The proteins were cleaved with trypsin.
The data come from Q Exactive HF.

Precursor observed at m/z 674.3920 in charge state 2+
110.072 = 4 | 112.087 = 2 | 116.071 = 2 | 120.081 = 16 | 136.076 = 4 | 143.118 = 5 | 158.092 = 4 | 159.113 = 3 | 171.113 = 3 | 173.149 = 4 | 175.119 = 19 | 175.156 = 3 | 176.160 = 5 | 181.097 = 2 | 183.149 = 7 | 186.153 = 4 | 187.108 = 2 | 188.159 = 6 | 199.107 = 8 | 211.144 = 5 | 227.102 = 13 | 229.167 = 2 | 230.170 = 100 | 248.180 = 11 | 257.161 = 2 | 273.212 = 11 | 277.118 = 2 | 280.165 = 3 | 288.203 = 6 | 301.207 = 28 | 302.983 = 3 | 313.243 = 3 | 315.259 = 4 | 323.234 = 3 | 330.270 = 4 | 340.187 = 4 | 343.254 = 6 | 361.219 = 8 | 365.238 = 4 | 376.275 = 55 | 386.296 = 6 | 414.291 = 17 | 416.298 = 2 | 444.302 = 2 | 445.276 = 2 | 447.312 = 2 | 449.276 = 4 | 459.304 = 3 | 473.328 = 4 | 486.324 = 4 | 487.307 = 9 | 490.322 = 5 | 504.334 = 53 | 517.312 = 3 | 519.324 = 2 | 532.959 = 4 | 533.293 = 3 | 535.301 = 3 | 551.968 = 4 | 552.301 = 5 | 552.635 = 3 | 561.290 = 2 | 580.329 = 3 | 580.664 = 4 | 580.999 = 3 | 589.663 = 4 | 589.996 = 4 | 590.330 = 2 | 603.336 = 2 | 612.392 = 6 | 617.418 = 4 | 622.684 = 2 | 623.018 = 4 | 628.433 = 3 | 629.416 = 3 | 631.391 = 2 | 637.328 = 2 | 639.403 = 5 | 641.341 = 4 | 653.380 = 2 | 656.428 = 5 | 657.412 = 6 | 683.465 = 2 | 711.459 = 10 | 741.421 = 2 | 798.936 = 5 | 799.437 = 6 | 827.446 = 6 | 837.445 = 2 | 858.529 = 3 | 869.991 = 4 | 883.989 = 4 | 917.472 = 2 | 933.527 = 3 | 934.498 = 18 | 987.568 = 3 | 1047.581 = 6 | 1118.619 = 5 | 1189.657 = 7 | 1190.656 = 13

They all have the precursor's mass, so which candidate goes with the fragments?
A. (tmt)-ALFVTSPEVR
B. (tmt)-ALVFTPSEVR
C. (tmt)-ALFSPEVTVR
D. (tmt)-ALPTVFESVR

Answer D: (tmt)-ALPTVFESVR.

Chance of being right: 0.99
Peak annotations:
  175.119 y1
  361.219 y3
  637.328 y5
  837.445 y7
  934.498 y8
  1047.581 y9
  301.207 b1
  414.291 b2
  612.392 b4
  711.459 b5
  858.529 b6
  987.568 b7
  158.092 y1-NH3
  257.161 y2-NH3
  917.472 y8-NH3
  273.212 a1
  386.296 a2
  683.465 a5
  112.087 immonium R-NH3
  120.081 immonium F
  230.170 intact tag